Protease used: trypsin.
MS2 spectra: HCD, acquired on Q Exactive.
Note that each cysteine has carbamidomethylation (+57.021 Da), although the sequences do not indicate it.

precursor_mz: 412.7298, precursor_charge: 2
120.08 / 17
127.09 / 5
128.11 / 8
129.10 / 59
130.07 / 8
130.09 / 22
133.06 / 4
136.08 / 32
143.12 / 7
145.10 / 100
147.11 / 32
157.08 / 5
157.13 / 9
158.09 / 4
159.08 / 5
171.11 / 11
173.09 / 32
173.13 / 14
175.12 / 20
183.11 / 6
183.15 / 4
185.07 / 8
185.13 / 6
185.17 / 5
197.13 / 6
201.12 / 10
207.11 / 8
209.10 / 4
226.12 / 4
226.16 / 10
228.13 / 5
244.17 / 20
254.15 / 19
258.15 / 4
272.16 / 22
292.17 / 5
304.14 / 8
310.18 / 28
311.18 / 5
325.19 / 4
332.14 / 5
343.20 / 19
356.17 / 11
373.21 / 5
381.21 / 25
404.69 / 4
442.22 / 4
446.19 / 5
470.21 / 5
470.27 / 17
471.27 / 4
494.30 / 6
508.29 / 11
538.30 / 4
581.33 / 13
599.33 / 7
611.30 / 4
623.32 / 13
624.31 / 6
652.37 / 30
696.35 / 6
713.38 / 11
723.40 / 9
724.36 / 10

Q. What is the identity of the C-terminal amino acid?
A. Lysine, i.e. K.

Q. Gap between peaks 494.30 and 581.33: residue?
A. Delta = 87.03; match: serine (S) (residue mass 87.03).

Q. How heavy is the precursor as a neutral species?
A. 823.445 Da, found by subtracting 1.00728 from the m/z and multiplying the difference by 2.

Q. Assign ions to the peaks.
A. {"129.10": "y1-H2O", "130.09": "y1-NH3", "136.08": "imm(Y)", "145.10": "a2", "147.11": "y1", "157.13": "internal IA-CO", "159.08": "internal AS", "173.09": "b2", "173.13": "internal SI-CO", "183.11": "internal SI-H2O", "185.13": "internal IA", "201.12": "internal SI", "226.12": "b3-H2O", "254.15": "internal ASI-H2O", "272.16": "internal ASI", "292.17": "y2-H2O", "310.18": "y2", "343.20": "internal AASI", "381.21": "y3", "494.30": "y4", "581.33": "y5", "652.37": "y6", "723.40": "y7"}

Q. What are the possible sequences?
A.
* TAASIAYK (confidence 99%)

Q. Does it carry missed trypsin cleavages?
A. The peptide contains none.

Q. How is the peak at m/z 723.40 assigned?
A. m/z 723.40 is identified as y7, representing the last 7 residues (AASIAYK), charge 1+.